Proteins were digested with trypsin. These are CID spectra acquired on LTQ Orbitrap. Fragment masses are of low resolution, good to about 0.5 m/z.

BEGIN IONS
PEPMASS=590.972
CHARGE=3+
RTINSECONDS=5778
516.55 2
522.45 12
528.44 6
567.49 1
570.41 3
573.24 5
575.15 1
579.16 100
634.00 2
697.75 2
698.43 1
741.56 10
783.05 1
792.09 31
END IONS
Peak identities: 522.45 [y15-H2O+++], 528.44 [y15+++], 697.75 [y13++], 741.56 [y14++], 792.09 [y15++]
Peptide call: STTSQNTLAALVDHGQK
Match confidence: fairly confident, 90%
Mods: none | Elemental formula: C73H123N23O28 | Matched intensity: 34% | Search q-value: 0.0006 | Precursor neutral mass: 1769.894 Da